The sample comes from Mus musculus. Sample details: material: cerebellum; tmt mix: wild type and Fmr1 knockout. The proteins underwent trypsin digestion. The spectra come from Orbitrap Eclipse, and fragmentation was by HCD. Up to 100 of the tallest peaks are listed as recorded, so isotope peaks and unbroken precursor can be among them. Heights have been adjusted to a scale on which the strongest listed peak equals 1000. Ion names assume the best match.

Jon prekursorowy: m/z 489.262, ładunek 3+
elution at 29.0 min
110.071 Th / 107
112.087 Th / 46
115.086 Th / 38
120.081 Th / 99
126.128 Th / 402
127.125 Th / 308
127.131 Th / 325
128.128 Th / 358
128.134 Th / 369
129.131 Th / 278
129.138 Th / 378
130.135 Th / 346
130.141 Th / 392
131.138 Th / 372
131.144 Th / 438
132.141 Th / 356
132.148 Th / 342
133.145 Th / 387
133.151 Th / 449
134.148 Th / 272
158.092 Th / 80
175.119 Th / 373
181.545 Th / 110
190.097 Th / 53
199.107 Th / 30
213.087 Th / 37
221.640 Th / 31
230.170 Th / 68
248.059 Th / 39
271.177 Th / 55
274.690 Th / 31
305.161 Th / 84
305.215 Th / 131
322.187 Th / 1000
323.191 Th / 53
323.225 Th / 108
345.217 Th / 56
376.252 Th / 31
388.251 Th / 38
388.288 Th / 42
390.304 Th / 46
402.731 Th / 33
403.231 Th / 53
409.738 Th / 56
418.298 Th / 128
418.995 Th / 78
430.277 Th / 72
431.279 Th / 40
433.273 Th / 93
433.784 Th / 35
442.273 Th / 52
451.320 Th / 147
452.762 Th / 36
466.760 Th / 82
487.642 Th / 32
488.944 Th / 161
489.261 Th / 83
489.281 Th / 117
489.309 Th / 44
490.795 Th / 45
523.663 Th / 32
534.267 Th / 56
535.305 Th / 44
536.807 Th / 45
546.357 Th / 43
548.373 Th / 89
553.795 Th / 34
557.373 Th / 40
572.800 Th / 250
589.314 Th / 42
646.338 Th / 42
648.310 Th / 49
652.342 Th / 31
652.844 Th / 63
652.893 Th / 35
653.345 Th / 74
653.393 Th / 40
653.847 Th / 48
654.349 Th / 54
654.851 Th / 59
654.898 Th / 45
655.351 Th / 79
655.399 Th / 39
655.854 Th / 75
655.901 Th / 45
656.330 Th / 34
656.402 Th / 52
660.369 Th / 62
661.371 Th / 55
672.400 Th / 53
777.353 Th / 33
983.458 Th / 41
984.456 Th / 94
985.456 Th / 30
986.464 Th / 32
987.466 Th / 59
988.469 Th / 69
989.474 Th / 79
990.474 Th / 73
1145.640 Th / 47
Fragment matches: y1 175.119; y2 322.187; y4 534.267; y5 648.310; y6 777.353; b1 418.298; b3 2+ 345.217; b4 2+ 409.738; b5 2+ 466.760; b7 2+ 572.800; b8 2+ 646.338; y1-NH3 158.092; y2-NH3 305.161; b2-NH3 557.373; b3-NH3 672.400; a1 390.304; precursor 3+ 489.261; int. PD 213.087; imm. R-NH3 112.087; imm. F 120.081; whole tag 305.215; reporter 126.128; reporter 127.125; reporter 127.131; reporter 128.128; reporter 128.134; reporter 129.131; reporter 129.138; reporter 130.135; reporter 130.141; reporter 131.138; reporter 131.144; reporter 132.141; reporter 132.148; reporter 133.145; reporter 133.151; reporter 134.148; y2 isotope 323.191
Best hit: [TMTpro]-LRDENPDFR, 99%
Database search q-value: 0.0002
Protein match: Fatty acyl-CoA reductase 1 (Far1, Q922J9)
Residues: 68-76
Taxon: Mus musculus
Order taken from the database: R2-D3, P6-D7